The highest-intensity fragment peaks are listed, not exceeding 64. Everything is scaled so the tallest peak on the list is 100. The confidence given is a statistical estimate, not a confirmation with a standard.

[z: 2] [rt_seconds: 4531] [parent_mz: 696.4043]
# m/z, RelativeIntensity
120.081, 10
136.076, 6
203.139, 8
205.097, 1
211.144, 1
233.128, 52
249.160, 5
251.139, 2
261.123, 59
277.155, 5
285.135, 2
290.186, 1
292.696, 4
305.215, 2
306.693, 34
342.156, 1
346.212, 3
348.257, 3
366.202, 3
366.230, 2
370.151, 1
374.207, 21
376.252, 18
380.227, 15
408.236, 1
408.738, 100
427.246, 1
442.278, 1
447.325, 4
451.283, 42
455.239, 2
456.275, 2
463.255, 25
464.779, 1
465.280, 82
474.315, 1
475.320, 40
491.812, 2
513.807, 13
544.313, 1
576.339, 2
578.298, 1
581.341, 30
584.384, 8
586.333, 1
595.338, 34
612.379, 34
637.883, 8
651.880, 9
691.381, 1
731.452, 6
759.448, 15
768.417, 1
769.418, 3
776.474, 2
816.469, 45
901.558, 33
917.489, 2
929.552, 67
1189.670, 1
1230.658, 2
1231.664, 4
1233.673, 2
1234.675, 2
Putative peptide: [+304.2071]-AVHFGLPYLA
Conf.: 0.99
Not ruled out: none found
PTMs: a TMTpro tag on the N-terminus
Elemental formula: C62[13C]7H103N13[15N]2O15
Theoretical neutral mass: 1390.7934 Da
Mass error: +0.5 ppm
Intensity explained: 81%
Cleavages seen: 9 of 9
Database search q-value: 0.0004
Source protein: Anaphase-promoting complex subunit 5 (Anapc5, Q8BTZ4)
Residues: 353-362
Organism: Mus musculus
Neutral mass: 1390.794 Da
Order not shown by the fragments: none
Fragment ions: 408.74 -> b5^2, 465.28 -> b6^2, 929.55 -> b6, 261.12 -> internal-PY, 233.13 -> internal-PY-CO, 816.47 -> b5, 475.32 -> b2, 612.38 -> b3, 595.34 -> b8^2, 901.56 -> a6, 463.26 -> y4, 374.21 -> internal-LPY, 376.25 -> b1, 759.45 -> b4, 513.81 -> b7^2, 120.08 -> immonium F, 651.88 -> b9^2, 584.38 -> a3, 203.14 -> y2, 136.08 -> immonium Y, 731.45 -> a4, 277.16 -> internal-YL, 249.16 -> internal-YL-CO, 447.33 -> a2, 366.20 -> y3, 348.26 -> a1, 456.28 -> b6-H2O^2, 576.34 -> y5, 455.24 -> internal-HFGL, 917.49 -> y8, 305.22 -> intact tag, 285.14 -> internal-HF, 1189.67 -> b8, 342.16 -> internal-HFG, 211.14 -> internal-LP, 205.10 -> internal-FG, 586.33 -> b8-H2O^2

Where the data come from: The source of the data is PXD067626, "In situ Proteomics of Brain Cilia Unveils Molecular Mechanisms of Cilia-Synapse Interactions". The specimen is from Mus musculus. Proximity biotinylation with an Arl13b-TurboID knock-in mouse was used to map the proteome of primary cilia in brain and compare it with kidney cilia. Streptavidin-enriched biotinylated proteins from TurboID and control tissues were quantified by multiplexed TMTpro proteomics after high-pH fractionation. Digestion: trypsin. MS/MS fragmentation: HCD.